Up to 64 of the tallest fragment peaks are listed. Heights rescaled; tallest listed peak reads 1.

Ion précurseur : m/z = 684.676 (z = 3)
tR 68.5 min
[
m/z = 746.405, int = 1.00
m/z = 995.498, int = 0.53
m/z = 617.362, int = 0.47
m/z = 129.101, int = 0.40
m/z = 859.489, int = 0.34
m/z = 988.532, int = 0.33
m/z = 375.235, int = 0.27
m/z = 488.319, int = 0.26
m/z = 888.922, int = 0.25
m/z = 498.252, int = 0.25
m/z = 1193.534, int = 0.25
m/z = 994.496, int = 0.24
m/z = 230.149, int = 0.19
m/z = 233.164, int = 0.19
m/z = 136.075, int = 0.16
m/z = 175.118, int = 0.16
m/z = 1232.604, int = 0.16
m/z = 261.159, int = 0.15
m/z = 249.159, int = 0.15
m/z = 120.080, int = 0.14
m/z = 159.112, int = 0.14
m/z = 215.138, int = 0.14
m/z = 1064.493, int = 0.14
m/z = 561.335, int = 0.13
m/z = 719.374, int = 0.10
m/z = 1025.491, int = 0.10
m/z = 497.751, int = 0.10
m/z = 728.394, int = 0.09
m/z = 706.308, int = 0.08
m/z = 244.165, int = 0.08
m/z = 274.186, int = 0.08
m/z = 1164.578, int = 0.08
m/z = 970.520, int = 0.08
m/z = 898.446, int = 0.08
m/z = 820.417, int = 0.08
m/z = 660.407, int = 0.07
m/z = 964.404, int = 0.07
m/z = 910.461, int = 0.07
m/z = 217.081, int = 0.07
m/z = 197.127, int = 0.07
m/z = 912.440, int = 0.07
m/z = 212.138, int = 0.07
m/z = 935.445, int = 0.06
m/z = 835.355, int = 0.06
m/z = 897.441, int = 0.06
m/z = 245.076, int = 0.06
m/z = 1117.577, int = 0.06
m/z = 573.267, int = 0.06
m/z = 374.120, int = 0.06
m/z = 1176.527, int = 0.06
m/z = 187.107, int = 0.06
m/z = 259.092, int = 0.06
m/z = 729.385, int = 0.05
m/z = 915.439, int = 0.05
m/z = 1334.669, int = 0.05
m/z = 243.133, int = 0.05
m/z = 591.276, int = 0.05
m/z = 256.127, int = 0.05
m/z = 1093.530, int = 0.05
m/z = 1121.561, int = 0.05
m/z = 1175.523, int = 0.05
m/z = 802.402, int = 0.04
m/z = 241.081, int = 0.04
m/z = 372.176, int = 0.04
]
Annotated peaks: {"y6": 746.41, "y5": 617.36, "y7": 859.49, "y8": 988.53, "y3": 375.24, "y4": 488.32, "b11": 1193.53, "b2": 230.15, "y1": 175.12, "y10": 1232.60, "F immonium": 120.08, "internal LT": 215.14, "b10": 1064.49, "b7": 719.37, "y6-H2O": 728.39, "y2": 274.19, "y8-H2O": 970.52, "b8": 820.42, "internal TD": 217.08, "internal LT-H2O": 197.13, "b2-H2O": 212.14, "b9": 935.45, "internal DE": 245.08, "y9": 1117.58, "internal DEE": 374.12, "b11-H2O M+1": 1176.53, "internal EE": 259.09, "y6-NH3": 729.39, "internal EI": 243.13, "internal PSASFT": 591.28, "internal PSA": 256.13, "b11-H2O": 1175.52, "b8-H2O": 802.40, "internal EE-H2O": 241.08, "internal EEI": 372.18}
Rank 1: TKPSASFTDEEIEELTVR (98%)
Modifications: none
Chemical formula: C88H142N22O34
Calculated mass: 2051.0059 Da
Matched intensity: 58%
Bond coverage: 12 of 17
Observed mass: 2051.006 Da
Stretches of unproven order: T1-K2, P3-F7

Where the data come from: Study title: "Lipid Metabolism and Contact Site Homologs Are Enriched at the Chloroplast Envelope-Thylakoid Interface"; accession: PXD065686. The sample originates from Lathyrus oleraceus. Sample details: material: chloroplast membrane fraction; extract: sucrose gradient membrane fraction, in-gel tryptic digest. Proteins were subjected to digestion with trypsin. Which instrument? Orbitrap Eclipse.